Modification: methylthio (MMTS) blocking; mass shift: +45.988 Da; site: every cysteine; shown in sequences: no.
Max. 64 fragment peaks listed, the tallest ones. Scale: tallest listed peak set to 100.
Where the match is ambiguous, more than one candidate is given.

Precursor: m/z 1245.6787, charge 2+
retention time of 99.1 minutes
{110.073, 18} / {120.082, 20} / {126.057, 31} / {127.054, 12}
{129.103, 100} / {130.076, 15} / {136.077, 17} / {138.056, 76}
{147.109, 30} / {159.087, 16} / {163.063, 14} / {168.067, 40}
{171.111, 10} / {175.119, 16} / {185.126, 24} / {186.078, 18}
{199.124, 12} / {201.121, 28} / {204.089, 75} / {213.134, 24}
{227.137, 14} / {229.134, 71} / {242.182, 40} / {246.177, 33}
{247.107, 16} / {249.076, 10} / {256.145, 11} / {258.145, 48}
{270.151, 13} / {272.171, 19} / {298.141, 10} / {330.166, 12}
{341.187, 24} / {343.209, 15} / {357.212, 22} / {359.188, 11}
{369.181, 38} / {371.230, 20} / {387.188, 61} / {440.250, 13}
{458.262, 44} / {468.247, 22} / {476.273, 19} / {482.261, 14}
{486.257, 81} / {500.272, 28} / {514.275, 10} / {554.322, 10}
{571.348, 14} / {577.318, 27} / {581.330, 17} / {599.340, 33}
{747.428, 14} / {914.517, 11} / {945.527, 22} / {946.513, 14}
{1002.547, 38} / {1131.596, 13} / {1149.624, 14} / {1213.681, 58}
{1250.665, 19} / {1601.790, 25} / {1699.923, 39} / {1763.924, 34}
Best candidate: VETGVIKPGM[Oxidation]LVTFGPTGLTTEVK
Reliability: 98%
Mods: oxidation on M10 | Molecular formula: C112H188N26O35S | Calculated monoisotopic mass: 2489.3451 Da | Precursor error: -0.9 ppm | Matched intensity: 51% | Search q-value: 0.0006 | Protein's organism: Solanum tuberosum
Interpreted peaks: 129.103 y1-18, 486.257 b5, 387.188 b4, 1213.681 precursor-64^2+, 258.145 int TGV, 458.262 y4-18, 1699.923 y17-64, 369.181 b4-18, 1002.547 y10, 1763.924 y17, 599.340 b6, 201.121 a2, 577.318 y5, 357.212 y3-18, 945.527 y9, 468.247 b5-18, 371.230 int TGVI, 120.082 F immonium, 1250.665 y12, 476.273 y4, 581.330 b6-18, 571.348 a6, 1149.624 y11, 946.513 y18^2+, 747.428 y7, 1131.596 y11-18, 330.166 b3, 914.517 y18-64^2+

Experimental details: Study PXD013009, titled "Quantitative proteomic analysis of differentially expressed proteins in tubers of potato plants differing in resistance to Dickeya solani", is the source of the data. Sample from Solanum tuberosum. Sample conditions: material: tuber tissue. For digestion, trypsin was used. Instrument: Q Exactive.